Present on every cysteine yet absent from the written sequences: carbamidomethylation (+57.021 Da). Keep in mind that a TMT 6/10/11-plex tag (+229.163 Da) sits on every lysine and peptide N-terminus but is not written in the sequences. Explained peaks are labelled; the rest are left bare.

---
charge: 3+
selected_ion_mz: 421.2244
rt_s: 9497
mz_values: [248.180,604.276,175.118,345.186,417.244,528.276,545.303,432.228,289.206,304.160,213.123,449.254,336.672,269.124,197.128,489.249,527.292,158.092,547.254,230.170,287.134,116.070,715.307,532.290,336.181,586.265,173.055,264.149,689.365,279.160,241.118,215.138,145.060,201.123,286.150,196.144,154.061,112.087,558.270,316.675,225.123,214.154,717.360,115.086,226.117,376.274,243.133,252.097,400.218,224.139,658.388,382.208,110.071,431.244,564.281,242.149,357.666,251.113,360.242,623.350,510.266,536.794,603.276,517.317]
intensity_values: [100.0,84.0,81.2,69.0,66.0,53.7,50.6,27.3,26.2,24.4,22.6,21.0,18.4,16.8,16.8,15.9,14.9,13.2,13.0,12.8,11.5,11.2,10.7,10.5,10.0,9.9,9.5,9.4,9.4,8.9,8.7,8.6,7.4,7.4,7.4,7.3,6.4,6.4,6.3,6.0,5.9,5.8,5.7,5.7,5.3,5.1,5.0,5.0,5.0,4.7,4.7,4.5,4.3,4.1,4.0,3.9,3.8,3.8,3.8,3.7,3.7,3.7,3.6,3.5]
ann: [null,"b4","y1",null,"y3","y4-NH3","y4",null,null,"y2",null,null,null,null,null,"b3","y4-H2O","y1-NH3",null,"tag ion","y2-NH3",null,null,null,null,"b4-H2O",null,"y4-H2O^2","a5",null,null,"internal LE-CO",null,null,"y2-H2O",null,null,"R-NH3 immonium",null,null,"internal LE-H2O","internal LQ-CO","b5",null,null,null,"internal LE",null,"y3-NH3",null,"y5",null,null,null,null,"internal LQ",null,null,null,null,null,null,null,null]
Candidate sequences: {"GDSDLQLER": "firm, 99%"}
Mods: only the fixed ones
Calculated mass: 1260.6513 Da
Protein match: Tubulin beta-1/beta-2 chain (TUBB1, P04690)
Protein positions: 38-46
Protein's organism: Chlamydomonas reinhardtii
Precursor neutral mass: 1260.651 Da
Residues whose order the peaks leave open: G1-S3

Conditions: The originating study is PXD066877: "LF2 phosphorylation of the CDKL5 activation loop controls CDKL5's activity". Source species: Chlamydomonas reinhardtii. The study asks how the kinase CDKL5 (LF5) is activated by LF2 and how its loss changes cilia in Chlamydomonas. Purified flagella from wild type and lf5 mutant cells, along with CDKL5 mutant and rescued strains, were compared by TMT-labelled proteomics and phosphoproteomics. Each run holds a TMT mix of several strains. Recorded for this sample: method: TMT 6-plex, Q Exactive Plus. Digested with trypsin. Fragmentation technique: HCD.